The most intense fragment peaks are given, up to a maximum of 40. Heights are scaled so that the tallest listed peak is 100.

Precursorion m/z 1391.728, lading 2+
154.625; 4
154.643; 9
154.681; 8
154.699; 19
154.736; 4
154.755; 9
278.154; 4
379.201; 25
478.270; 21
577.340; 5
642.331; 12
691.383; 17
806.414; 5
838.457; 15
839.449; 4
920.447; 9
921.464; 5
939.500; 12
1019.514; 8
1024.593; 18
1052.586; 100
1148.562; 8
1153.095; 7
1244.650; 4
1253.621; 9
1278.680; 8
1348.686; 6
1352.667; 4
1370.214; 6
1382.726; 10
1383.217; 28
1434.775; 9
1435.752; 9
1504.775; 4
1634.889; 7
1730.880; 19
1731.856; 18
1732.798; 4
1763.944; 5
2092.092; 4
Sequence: SRIGNNPVTIPEGVTVEVNDNVVTMK
Estimated probability: 0.99
Formula: C118H200N34O41S | Theoretical neutral mass: 2781.4331 Da | Matched intensity: 77% | Bonds covered: 15 of 25 | From protein: Large ribosomal subunit protein uL6 (rplF, F0RF07) | Residues: 2-27 | Species: Cellulophaga lytica | Observed mass: 2781.441 Da | Order not fixed by the main ion series: S1-N6, P7-V8, P11-E12, G13-V14, T15-V16, M25-K26
Annotated peaks: 278.154 = y2, 379.201 = y3, 478.270 = y4, 577.340 = y5, 642.331 = b6, 691.383 = y6, 806.414 = y7, 838.457 = b8, 920.447 = y8, 939.500 = b9, 1019.514 = y9, 1024.593 = a10, 1052.586 = b10, 1148.562 = y10, 1153.095 = b22++, 1244.650 = b24-NH3++, 1278.680 = b12, 1348.686 = y12, 1382.726 = p-H2O++, 1383.217 = p-NH3++, 1434.775 = b14, 1504.775 = y14, 1634.889 = b16, 1730.880 = y16, 1763.944 = b17, 2092.092 = b20

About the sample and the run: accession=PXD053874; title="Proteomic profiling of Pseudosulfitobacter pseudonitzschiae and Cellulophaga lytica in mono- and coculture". Species in the dataset: Cellulophaga lytica and Pseudosulfitobacter pseudonitzschiae. Sample details: material: cells from agar colonies; medium: RMAR agar (1.2% agar). Enzymatic digestion was performed using trypsin. Acquired on Orbitrap Exploris 480 with HCD.